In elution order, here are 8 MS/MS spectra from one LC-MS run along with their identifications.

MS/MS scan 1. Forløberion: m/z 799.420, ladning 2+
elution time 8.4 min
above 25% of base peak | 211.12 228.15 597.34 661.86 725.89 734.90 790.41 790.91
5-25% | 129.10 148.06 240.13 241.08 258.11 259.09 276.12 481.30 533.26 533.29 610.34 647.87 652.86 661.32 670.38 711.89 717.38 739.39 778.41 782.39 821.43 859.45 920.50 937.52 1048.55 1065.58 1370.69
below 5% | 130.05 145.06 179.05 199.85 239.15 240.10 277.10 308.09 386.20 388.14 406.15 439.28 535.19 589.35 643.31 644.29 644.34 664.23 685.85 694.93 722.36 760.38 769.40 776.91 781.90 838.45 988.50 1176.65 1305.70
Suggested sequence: ARPREEVVQKEQE, probability 99%
Fragment assignments: 130.05 = y1-H2O, 148.06 = y1, 211.12 = b2-NH3, 228.15 = b2, 258.11 = y2-H2O, 259.09 = y2-NH3, 276.12 = y2, 386.20 = int(QKE), 388.14 = y3-NH3, 481.30 = b4, 533.26 = y4, 533.29 = b9 2+, 597.34 = b10 2+, 610.34 = b5, 643.31 = y5-H2O, 644.29 = y5-NH3, 652.86 = b11-H2O 2+, 661.32 = y5, 661.86 = b11 2+, 685.85 = y11 2+, 717.38 = b12-NH3 2+, 722.36 = b6-NH3, 725.89 = b12 2+, 739.39 = b6, 760.38 = y6, 790.41 = p-H2O 2+, 790.91 = p-NH3 2+, 821.43 = b7-NH3, 838.45 = b7, 859.45 = y7, 920.50 = b8-NH3, 937.52 = b8, 988.50 = y8, 1048.55 = b9-NH3, 1065.58 = b9, 1176.65 = b10-NH3, 1305.70 = b11-NH3, 1370.69 = y11

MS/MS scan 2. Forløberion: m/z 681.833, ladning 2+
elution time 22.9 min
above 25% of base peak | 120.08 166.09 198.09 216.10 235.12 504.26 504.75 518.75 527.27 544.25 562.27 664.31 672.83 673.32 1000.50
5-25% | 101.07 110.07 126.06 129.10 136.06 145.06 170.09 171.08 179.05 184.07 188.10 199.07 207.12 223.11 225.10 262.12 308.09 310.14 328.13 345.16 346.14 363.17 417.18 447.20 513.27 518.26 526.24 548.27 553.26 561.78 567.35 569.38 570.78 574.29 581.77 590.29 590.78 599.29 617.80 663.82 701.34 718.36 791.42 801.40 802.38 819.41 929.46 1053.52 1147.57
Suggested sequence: QSFAQRTPHSGF, probability 99%
Fragment assignments: 101.07 = a1, 110.07 = immonium H, 120.08 = immonium F, 145.06 = int(SG), 166.09 = y1, 188.10 = a2, 198.09 = b2-H2O, 199.07 = b2-NH3, 207.12 = int(PH-CO), 216.10 = b2, 223.11 = y2, 225.10 = int(HS), 235.12 = int(PH), 310.14 = y3, 345.16 = b3-H2O, 346.14 = b3-NH3, 363.17 = b3, 417.18 = b4-NH3, 447.20 = y4, 518.26 = b9-H2O 2+, 518.75 = b9-NH3 2+, 526.24 = y5-H2O, 527.27 = b9 2+, 544.25 = y5, 561.78 = b10-H2O 2+, 562.27 = b5, 570.78 = b10 2+, 574.29 = y10 2+, 590.29 = b11-H2O 2+, 590.78 = b11-NH3 2+, 599.29 = b11 2+, 617.80 = y11 2+, 672.83 = p-H2O 2+, 673.32 = p-NH3 2+, 701.34 = b6-NH3, 718.36 = b6, 791.42 = a7, 801.40 = y7, 802.38 = b7-NH3, 819.41 = b7, 929.46 = y8, 1000.50 = y9, 1053.52 = b9, 1147.57 = y10

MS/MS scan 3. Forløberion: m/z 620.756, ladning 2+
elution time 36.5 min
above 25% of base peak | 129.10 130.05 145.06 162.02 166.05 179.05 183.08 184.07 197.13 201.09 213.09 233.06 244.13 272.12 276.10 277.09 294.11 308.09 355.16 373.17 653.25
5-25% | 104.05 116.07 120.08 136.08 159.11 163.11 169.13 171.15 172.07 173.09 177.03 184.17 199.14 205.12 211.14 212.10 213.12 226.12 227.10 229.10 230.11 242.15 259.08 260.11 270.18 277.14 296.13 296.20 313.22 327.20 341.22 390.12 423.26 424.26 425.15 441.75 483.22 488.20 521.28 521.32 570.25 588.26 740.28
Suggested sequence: [+42.0106]-SAATQSPMMQM[+15.9949], probability 99%
Fragment assignments: 104.05 = immonium M, 130.05 = b1, 166.05 = y1, 173.09 = a2, 183.08 = b2-H2O, 201.09 = b2, 229.10 = int(PM), 230.11 = y2-CH4SO, 244.13 = a3, 260.11 = int(MQ), 272.12 = b3, 276.10 = y2-H2O, 277.09 = y2-NH3, 294.11 = y2, 355.16 = b4-H2O, 373.17 = b4, 425.15 = y3, 483.22 = b5-H2O, 488.20 = int(PMMQ), 570.25 = b6-H2O, 588.26 = b6, 653.25 = y5, 740.28 = y6

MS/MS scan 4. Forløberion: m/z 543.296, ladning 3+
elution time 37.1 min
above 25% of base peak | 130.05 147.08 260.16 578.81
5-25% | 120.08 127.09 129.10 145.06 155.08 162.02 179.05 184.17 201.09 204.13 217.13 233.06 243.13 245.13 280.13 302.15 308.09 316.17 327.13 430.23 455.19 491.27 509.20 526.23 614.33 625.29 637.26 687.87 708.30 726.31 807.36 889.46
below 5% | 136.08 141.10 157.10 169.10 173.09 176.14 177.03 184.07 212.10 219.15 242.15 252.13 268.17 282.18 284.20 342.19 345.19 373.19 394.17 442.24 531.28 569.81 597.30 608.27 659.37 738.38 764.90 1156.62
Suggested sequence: VGPFAPGITEKTPEGK, probability 99%
Fragment assignments: 120.08 = immonium F, 129.10 = a2, 157.10 = b2, 204.13 = y2, 430.23 = y4, 491.27 = y14 3+, 531.28 = y5, 569.81 = y11-H2O 2+, 578.81 = y11 2+, 614.33 = y12 2+, 659.37 = y6, 687.87 = y13 2+, 764.90 = y15 2+, 889.46 = y8, 1156.62 = y11

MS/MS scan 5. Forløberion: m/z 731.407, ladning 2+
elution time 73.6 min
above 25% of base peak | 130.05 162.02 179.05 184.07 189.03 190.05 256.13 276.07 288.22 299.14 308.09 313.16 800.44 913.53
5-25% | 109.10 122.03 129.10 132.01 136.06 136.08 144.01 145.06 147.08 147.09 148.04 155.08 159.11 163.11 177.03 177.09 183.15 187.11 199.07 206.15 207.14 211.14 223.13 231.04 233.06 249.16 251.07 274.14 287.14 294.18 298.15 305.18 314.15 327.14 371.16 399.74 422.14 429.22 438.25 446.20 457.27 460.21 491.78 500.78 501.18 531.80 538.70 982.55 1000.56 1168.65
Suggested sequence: [+42.0106]-AAPRPPPAISVSVSA, probability 90%
Fragment assignments: 177.09 = y2, 438.25 = b4, 457.27 = b9 2+, 491.78 = b10-H2O 2+, 500.78 = b10 2+, 800.44 = b8, 913.53 = b9, 982.55 = b10-H2O, 1000.56 = b10, 1168.65 = b12-H2O

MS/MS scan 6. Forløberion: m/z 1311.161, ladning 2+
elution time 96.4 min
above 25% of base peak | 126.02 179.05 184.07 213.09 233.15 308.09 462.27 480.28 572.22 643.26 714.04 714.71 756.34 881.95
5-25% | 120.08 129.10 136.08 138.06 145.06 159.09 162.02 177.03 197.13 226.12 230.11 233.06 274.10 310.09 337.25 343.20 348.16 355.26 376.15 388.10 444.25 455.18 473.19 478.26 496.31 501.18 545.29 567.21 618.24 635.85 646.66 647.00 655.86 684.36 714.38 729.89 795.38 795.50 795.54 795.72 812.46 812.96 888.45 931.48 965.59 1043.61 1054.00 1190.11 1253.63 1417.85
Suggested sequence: [+42.0106]-AEPDYIEDDNPELIRPQKLINP, probability 90%
Fragment assignments: 136.08 = immonium Y, 213.09 = y2-NH3, 230.11 = y2, 343.20 = y3, 455.18 = b4, 618.24 = b5, 965.59 = y8, 1190.11 = y20 2+, 1253.63 = b21 2+, 1417.85 = y12

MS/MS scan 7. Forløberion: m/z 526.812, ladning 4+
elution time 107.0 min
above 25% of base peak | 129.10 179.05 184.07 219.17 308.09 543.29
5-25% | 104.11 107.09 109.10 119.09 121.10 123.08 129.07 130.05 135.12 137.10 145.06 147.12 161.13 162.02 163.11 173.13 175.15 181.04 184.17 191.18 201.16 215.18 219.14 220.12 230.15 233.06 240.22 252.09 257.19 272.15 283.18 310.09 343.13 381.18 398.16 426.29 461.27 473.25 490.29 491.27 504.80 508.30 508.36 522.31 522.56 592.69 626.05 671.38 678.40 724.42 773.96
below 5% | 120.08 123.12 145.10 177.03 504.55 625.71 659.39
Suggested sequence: AGTVTKVGELVKHLKPGDRV, probability 90%
Fragment assignments: 129.07 = b2, 272.15 = y5 2+, 461.27 = y8 2+, 522.31 = p-H2O 4+, 522.56 = p-NH3 4+, 543.29 = y5, 592.69 = y16 3+, 625.71 = y17 3+, 626.05 = y17 3+ 13C, 659.39 = y18 3+, 671.38 = y6, 678.40 = y19 3+, 724.42 = y13 2+, 773.96 = y14 2+

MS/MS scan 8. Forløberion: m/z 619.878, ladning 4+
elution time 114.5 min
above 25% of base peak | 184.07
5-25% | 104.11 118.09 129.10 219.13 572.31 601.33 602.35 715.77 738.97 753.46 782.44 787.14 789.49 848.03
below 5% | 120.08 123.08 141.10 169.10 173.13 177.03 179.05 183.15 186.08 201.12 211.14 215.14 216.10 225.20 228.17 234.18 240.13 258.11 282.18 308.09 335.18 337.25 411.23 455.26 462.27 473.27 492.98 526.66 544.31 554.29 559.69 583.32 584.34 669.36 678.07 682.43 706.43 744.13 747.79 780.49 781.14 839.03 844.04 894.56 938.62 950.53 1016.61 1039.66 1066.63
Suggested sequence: KVNTEPLPAIEKTGKVRGLILTV, probability 90%
Fragment assignments: 118.09 = y1, 201.12 = y2-H2O, 211.14 = b2-NH3, 219.13 = y2, 228.17 = b2, 282.18 = int(LPA), 335.18 = b6 2+, 411.23 = int(PAIE), 544.31 = a5, 554.29 = b5-H2O, 572.31 = b5, 669.36 = b6, 678.07 = b19 3+, 715.77 = b20 3+, 753.46 = b21 3+, 782.44 = b7, 787.14 = b22 3+, 839.03 = y16-H2O 2+, 848.03 = y16 2+, 950.53 = b9, 1016.61 = b19 2+

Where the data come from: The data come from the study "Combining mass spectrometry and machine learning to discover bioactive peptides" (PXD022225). The sample analysed here came from Mus musculus. Sample conditions: material: liver; strain: C57BL/KS; genotype: Lepr db/+; health: lean control; time: age 15 weeks. No digest: the peptides were measured without adding a protease. For these spectra the fragmentation method was HCD.